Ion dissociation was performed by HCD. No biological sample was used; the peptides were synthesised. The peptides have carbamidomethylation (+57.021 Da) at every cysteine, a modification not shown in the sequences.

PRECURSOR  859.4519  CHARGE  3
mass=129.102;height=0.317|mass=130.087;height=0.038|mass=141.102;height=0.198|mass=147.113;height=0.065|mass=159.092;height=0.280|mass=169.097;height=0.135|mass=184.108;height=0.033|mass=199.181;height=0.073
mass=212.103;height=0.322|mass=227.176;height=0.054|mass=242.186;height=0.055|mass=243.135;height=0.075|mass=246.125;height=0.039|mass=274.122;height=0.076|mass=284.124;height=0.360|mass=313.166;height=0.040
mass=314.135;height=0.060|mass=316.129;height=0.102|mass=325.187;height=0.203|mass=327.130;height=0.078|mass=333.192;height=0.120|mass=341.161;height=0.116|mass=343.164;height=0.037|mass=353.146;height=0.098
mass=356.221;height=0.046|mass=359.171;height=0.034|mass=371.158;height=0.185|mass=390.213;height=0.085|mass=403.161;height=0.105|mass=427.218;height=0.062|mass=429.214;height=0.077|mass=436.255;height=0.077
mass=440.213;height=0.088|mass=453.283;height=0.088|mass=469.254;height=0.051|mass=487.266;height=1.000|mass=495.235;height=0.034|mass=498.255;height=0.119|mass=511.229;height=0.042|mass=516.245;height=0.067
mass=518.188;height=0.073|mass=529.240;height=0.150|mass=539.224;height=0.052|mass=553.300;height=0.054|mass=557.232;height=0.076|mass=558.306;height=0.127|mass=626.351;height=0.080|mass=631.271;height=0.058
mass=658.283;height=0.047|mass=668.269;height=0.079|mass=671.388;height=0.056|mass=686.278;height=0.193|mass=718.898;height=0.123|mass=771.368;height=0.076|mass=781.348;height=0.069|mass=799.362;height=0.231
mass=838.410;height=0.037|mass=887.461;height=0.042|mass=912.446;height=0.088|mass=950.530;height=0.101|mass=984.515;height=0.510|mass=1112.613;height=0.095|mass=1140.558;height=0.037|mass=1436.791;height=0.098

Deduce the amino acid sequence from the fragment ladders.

Given a precursor m/z of 859.4519 and a charge of 3+, the neutral mass equals 2575.334 Da.

Reading the y ions from the C-terminus, with water plus a proton (19.018) as the start:
y1 147.113: +128.095 = K
y2 333.192: +186.079 = W
y3 390.213: +57.021 = G
y4 487.266: +97.053 = P
y5 558.306: +71.040 = A
y6 671.388: +113.082 = L/I
y8 887.461: +216.073 = a gap (could be D + T, or E + S, in either order)
y9 984.515: +97.054 = P
y10 1112.613: +128.098 = K
y 1436.791: +324.178 = a gap of unknown composition
Delta mass, final y ion to intact peptide (MH+): 1139.55 = a gap of unknown composition

The b ions, taken from the N-terminus, build up from a proton (1.007):
b2 169.097: +168.090 = a gap (could be A + P, in either order)
b3 284.124: +115.027 = D
b4 371.158: +87.034 = S
b5 557.232: +186.074 = W
b6 686.278: +129.046 = E
b7 799.362: +113.084 = L/I
b8 912.446: +113.084 = L/I
b10 1140.558: +228.112 = a gap (could be D + L/I, or E + V, or M + P, in either order)

The steps fix {168.090}DSWELL{228.112}{324.178}KP{216.073}LAPGWK, where a mass stands for residues that they leave open. Leu and Ile weigh the same, so both are written L.

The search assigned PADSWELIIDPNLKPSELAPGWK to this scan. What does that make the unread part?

168.090 Da is PA, whose residues add up to 168.090.
228.112 Da is ID, whose residues add up to 228.111.
324.178 Da is PNL, whose residues add up to 324.180.
216.073 Da is SE, whose residues add up to 216.075.
Its calculated mass is 2575.332 Da, and the precursor gives 2575.334.

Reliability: secure, 99%
Annotation: 147.11 y1, 333.19 y2, 390.21 y3, 487.27 y4, 558.31 y5, 671.39 y6, 887.46 y8, 984.52 y9, 1112.61 y10, 1436.79 y13, 718.90 y13++, 169.10 b2, 284.12 b3, 371.16 b4, 557.23 b5, 686.28 b6, 799.36 b7, 912.45 b8, 1140.56 b10, 129.10 y1-H2O, 130.09 y1-NH3, 469.25 y4-H2O, 353.15 b4-H2O, 539.22 b5-H2O, 668.27 b6-H2O, 781.35 b7-H2O, 141.10 a2, 343.16 a4, 529.24 a5, 658.28 a6, 771.37 a7, 184.11 PN-CO internal, 199.18 LI-CO internal, 212.10 PN internal, 227.18 LI internal, 242.19 LK internal, 243.14 EL internal, 314.14 PSE internal, 316.13 WE internal, 325.19 PNL internal, 327.13 DPN internal, 341.16 PGW internal, 356.22 ELI internal, 403.16 SWE internal, 427.22 PSEL internal, 429.21 WEL internal, 440.21 IDPN internal, 453.28 PNLK internal, 498.26 PSELA internal, 516.25 SWEL internal, 518.19 DSWE internal, 159.09 Imm-W